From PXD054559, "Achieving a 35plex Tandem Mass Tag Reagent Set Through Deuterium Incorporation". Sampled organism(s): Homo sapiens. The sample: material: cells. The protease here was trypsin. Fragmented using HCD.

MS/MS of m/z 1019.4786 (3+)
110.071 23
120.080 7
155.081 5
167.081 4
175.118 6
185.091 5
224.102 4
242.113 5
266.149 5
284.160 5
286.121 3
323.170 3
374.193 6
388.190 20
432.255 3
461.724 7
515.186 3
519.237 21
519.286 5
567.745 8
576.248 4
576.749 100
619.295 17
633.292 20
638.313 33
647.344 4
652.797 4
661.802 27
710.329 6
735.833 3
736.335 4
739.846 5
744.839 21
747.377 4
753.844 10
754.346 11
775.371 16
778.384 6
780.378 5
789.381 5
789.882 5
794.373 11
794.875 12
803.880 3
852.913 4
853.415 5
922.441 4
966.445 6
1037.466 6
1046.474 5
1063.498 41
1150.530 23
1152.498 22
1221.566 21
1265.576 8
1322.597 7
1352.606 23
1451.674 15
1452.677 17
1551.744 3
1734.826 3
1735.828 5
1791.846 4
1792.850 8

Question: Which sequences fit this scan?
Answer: [TMTpro]-SMDHFDDIGPSVVMASPGMMQSGLSR, probability 99%

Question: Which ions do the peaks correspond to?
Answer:
* 110.071 = H immonium
* 120.080 = F immonium
* 155.081 = int(GP)
* 167.081 = int(PS-18)
* 175.118 = y1
* 185.091 = int(PS)
* 224.102 = int(GPS-18)
* 242.113 = int(GPS)
* 266.149 = int(PSV-18)
* 284.160 = int(PSV)
* 286.121 = int(PGM)
* 388.190 = b4^2
* 432.255 = y4
* 461.724 = b5^2
* 515.186 = int(DHFD)
* 519.237 = b6^2
* 519.286 = y5
* 567.745 = b7-18^2
* 576.749 = b7^2
* 633.292 = b8^2
* 638.313 = b3
* 647.344 = y6
* 652.797 = b9-18^2
* 661.802 = b9^2
* 710.329 = b10^2
* 744.839 = b11-18^2
* 747.377 = a4
* 753.844 = b11^2
* 754.346 = b11^2 isotope
* 775.371 = b4
* 778.384 = y7
* 794.373 = b12-18^2
* 794.875 = b12-18^2 isotope
* 852.913 = b13^2
* 853.415 = b13^2 isotope
* 922.441 = b5
* 966.445 = y9
* 1037.466 = b6
* 1046.474 = y10-17
* 1063.498 = y10
* 1150.530 = y11
* 1152.498 = b7
* 1221.566 = y12
* 1265.576 = b8
* 1322.597 = b9
* 1352.606 = y13
* 1451.674 = y14
* 1452.677 = y14 isotope
* 1734.826 = y17
* 1735.828 = y17 isotope
* 1791.846 = y18
* 1792.850 = y18 isotope